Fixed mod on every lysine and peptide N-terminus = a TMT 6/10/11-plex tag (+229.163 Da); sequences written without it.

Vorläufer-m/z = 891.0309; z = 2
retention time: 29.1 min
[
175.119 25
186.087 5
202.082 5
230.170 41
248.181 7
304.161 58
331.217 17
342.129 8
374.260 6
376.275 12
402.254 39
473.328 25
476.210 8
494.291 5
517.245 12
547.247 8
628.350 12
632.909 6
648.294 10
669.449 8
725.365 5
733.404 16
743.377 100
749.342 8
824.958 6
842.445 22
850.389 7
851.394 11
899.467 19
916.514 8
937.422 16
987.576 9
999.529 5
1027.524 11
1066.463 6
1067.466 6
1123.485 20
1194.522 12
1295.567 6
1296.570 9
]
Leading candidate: GDDHTKPVPK (good, 90%)
Mods: only the fixed ones
Formula: C71[13C]12H136N17[15N]3O22
Explained intensity: 17%
Backbone bonds with an ion: 4 of 9
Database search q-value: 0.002
Organism: Drosophila melanogaster
Observed mass: 1780.047 Da
Order not fixed by the main ion series: G1-D3, H4-K6, P7-V8
Assignments:
[
175.119 25 none
186.087 5 none
202.082 5 none
230.170 41 intact tag
248.181 7 none
304.161 58 none
331.217 17 none
342.129 8 none
374.260 6 none
376.275 12 y(1)
402.254 39 none
473.328 25 y(2)
476.210 8 none
494.291 5 none
517.245 12 b(3)
547.247 8 none
628.350 12 none
632.909 6 y(7)++
648.294 10 none
669.449 8 y(4)
725.365 5 none
733.404 16 none
743.377 100 none
749.342 8 none
824.958 6 none
842.445 22 none
850.389 7 none
851.394 11 none
899.467 19 none
916.514 8 none
937.422 16 none
987.576 9 none
999.529 5 none
1027.524 11 none
1066.463 6 none
1067.466 6 none
1123.485 20 none
1194.522 12 none
1295.567 6 none
1296.570 9 none
]

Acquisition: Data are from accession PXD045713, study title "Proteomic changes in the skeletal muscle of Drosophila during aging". Species: Drosophila melanogaster. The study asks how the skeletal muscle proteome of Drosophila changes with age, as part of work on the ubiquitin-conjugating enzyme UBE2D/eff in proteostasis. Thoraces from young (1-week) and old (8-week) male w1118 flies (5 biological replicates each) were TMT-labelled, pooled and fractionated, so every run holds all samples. Recorded for this sample: run type: fraction series; strain: w1118; material: thorax (skeletal muscle), male; mixed conditions: age 1 week and 8 weeks; fraction: 14. Protein cleavage by trypsin. Fragmentation: HCD; instrument: Orbitrap Fusion.